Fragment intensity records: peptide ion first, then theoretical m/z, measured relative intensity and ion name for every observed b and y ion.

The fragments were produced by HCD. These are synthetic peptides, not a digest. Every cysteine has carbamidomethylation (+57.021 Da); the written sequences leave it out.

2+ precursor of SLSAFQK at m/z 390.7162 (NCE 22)
pic 147.113 / 2 "y1"
pic 201.123 / 24 "b2"
pic 275.171 / 3 "y2"
pic 288.155 / 2 "b3"
pic 347.200 / 2 "y6^2"
pic 422.240 / 6 "y3"
pic 493.277 / 6 "y4"
pic 580.309 / 100 "y5"
pic 693.393 / 2 "y6"

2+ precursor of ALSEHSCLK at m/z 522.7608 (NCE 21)
pic 147.113 / 13 "y1"
pic 185.128 / 27 "b2"
pic 260.197 / 2 "y2"
pic 272.160 / 8 "b3"
pic 322.663 / 7 "y5^2"
pic 387.184 / 5 "y6^2"
pic 401.203 / 6 "b4"
pic 420.228 / 5 "y3"
pic 430.700 / 100 "y7^2"
pic 487.242 / 21 "y8^2"
pic 507.260 / 23 "y4"
pic 538.262 / 12 "b5"
pic 625.294 / 2 "b6"
pic 644.318 / 28 "y5"
pic 773.361 / 12 "y6"
pic 785.325 / 6 "b7"
pic 860.393 / 82 "y7"
pic 898.409 / 16 "b8"

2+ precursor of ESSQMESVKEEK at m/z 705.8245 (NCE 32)
pic 147.113 / 31 "y1"
pic 217.082 / 18 "b2"
pic 276.155 / 37 "y2"
pic 304.114 / 5 "b3"
pic 405.198 / 22 "y3"
pic 432.173 / 13 "b4"
pic 490.242 / 8 "y8^2"
pic 533.293 / 48 "y4"
pic 554.271 / 10 "y9^2"
pic 563.213 / 9 "b5"
pic 597.787 / 46 "y10^2"
pic 632.361 / 18 "y5"
pic 641.303 / 24 "y11^2"
pic 719.393 / 68 "y6"
pic 848.436 / 90 "y7"
pic 979.477 / 100 "y8"
pic 1107.535 / 17 "y9"
pic 1135.494 / 12 "b10"
pic 1194.567 / 17 "y10"
pic 1264.536 / 10 "b11"

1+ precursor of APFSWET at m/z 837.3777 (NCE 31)
pic 169.097 / 100 "b2"
pic 249.108 / 15 "y2"
pic 316.166 / 82 "b3"
pic 403.198 / 99 "b4"
pic 589.277 / 26 "b5"
pic 718.320 / 31 "b6"
pic 766.341 / 29 "y6"

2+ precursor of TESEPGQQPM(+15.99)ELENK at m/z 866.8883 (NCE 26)
pic 147.113 / 2 "y1"
pic 231.098 / 17 "b2"
pic 261.156 / 8 "y2"
pic 318.130 / 8 "b3"
pic 390.198 / 5 "y3"
pic 447.172 / 9 "b4"
pic 503.282 / 4 "y4"
pic 632.325 / 2 "y5"
pic 643.806 / 100 "y11^2"
pic 708.327 / 3 "y12^2"
pic 729.305 / 4 "b7"
pic 751.843 / 4 "y13^2"
pic 857.364 / 11 "b8"
pic 876.413 / 31 "y7"
pic 1004.472 / 7 "y8"
pic 1132.530 / 1 "y9"
pic 1189.552 / 3 "y10"
pic 1286.604 / 45 "y11"
pic 1343.578 / 2 "b12"
pic 1472.621 / 1 "b13"
pic 1502.679 / 3 "y13"

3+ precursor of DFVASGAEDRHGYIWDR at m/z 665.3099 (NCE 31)
pic 175.119 / 15 "y1"
pic 263.103 / 43 "b2"
pic 362.171 / 14 "b3"
pic 433.208 / 3 "b4"
pic 476.225 / 2 "y3"
pic 551.781 / 12 "y8^2"
pic 589.309 / 2 "y4"
pic 609.294 / 7 "y9^2"
pic 673.815 / 2 "y10^2"
pic 709.334 / 4 "y11^2"
pic 737.845 / 23 "y12^2"
pic 781.361 / 59 "y13^2"
pic 809.394 / 4 "y6"
pic 816.879 / 100 "y14^2"
pic 866.414 / 41 "y15^2"
pic 946.453 / 3 "y7"

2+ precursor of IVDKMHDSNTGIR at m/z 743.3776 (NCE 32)
pic 175.119 / 18 "y1"
pic 213.160 / 15 "b2"
pic 328.187 / 11 "b3"
pic 345.224 / 5 "y3"
pic 446.272 / 4 "y4"
pic 450.220 / 17 "y8^2"
pic 456.282 / 12 "b4"
pic 515.740 / 9 "y9^2"
pic 560.315 / 4 "y5"
pic 571.269 / 2 "b10^2"
pic 579.788 / 44 "y10^2"
pic 587.322 / 26 "b5"
pic 637.301 / 52 "y11^2"
pic 647.347 / 48 "y6"
pic 686.836 / 22 "y12^2"
pic 724.381 / 8 "b6"
pic 762.374 / 46 "y7"
pic 839.408 / 8 "b7"
pic 899.433 / 100 "y8"
pic 1030.474 / 58 "y9"
pic 1158.568 / 6 "y10"
pic 1198.552 / 2 "b11"
pic 1273.595 / 23 "y11"
pic 1311.636 / 3 "b12"
pic 1372.664 / 3 "y12"

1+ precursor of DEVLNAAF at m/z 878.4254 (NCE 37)
pic 166.086 / 5 "y1"
pic 237.123 / 4 "y2"
pic 245.077 / 100 "b2"
pic 344.145 / 35 "b3"
pic 422.203 / 2 "y4"
pic 457.229 / 4 "b4"
pic 642.309 / 6 "b6"

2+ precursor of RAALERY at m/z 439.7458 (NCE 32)
pic 182.081 / 38 "y1"
pic 299.183 / 22 "b3"
pic 338.182 / 40 "y2"
pic 349.209 / 35 "b6^2"
pic 412.267 / 52 "b4"
pic 541.309 / 100 "b5"
pic 580.309 / 11 "y4"
pic 651.346 / 47 "y5"
pic 722.383 / 80 "y6"